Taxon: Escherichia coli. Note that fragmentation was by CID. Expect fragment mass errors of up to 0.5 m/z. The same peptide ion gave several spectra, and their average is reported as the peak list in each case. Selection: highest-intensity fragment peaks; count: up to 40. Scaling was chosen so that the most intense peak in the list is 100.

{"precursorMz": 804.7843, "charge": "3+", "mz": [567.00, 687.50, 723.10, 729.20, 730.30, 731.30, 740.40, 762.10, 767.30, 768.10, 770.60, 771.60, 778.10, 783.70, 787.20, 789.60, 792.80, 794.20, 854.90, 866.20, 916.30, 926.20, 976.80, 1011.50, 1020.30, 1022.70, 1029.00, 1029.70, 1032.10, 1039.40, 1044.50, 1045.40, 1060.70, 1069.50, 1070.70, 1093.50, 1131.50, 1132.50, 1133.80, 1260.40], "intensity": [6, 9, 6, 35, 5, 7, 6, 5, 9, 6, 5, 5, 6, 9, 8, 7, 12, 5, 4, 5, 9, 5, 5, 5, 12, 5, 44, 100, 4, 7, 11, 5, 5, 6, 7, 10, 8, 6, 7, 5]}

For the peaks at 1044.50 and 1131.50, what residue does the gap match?
Taking the difference yields 87.00, in agreement with serine (S), residue mass 87.03.

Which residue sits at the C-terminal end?
Lysine (K).

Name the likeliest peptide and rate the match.
INKPETGAVELESPFILLADKK, probability 99%

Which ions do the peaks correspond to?
687.50	y12^2 or y6
729.20	y20^3
740.40	b7
767.30	y21^3
792.80	y14-NH3^2 or y14-H2O^2
794.20	b8-NH3
916.30	y17^2
1020.30	y19-H2O^2 or y19-NH3^2
1029.00	y19^2
1039.40	b10
1044.50	y9
1045.40	y9 13C
1069.50	b20^2
1093.50	y20^2
1131.50	y10
1132.50	y10 13C
1133.80	b21^2

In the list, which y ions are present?
y9, y10, y17, y19, y20 and y21.

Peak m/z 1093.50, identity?
The ion observed at m/z 1093.50 is y20^2. It represents the last 20 residues (KPETGAVELESPFILLADKK), charge 2+.

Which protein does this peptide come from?
Chaperonin GroEL (groEL, P0A6F5), residues 205 to 226.

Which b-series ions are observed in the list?
b7, b10, b20 and b21.